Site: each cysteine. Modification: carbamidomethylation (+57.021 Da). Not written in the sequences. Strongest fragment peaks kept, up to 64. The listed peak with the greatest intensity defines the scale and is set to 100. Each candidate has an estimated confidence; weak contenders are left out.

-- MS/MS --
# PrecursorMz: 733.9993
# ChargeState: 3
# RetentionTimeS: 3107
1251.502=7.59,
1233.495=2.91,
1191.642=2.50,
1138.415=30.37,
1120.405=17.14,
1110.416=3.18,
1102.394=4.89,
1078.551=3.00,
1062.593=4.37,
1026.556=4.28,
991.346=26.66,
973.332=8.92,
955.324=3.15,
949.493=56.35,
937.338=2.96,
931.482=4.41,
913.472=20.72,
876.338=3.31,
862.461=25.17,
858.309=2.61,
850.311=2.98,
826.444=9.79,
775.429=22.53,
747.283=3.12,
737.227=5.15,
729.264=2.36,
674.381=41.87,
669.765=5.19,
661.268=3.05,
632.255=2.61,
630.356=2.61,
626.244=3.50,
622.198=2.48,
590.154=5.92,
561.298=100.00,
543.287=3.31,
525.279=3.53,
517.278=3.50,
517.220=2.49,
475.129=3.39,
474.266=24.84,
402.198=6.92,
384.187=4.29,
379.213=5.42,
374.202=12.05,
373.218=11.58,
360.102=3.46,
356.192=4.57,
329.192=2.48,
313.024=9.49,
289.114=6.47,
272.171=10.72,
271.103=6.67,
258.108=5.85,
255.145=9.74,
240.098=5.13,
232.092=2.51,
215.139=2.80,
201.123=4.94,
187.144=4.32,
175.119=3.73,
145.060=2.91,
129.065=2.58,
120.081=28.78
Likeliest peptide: SGSGIDDDEDFISSTISTTPR
Probability: 99%
PTMs: none
Theoretical neutral mass: 2198.9815 Da
Cleavages seen: 18 of 20
From protein: CD44 antigen (CD44, P16070)
Position in protein: 293-313
Measured neutral mass: 2198.976 Da
Order taken from the database: S1-G2, E9-D10
Assigned peaks: y1 175.12; y2 272.17; y3 373.22; y4 474.27; y5 561.30; y6 674.38; y7 775.43; y8 862.46; y9 949.49; b2 145.06; b3 232.09; b4 289.11; b5 402.20; b6 517.22; b7 632.26; b8 747.28; b10 991.35; b11 1138.42; b12 1251.50; y2-NH3 255.15; y3-NH3 356.19; y5-H2O 543.29; y7-H2O^2 379.21; y9-H2O 931.48; y11-H2O 1191.64; b4-H2O 271.10; b5-H2O 384.19; b8-H2O 729.26; b9-H2O 858.31; b10-H2O 973.33; b11-H2O 1120.41; b12-H2O 1233.50; a5 374.20; a11 1110.42; internal TI-CO 187.14; internal IS 201.12; internal TI 215.14; internal DDE 360.10; internal DDDE 475.13; immonium F 120.08

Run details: The sample comes from Homo sapiens. Fragmentation was carried out by HCD.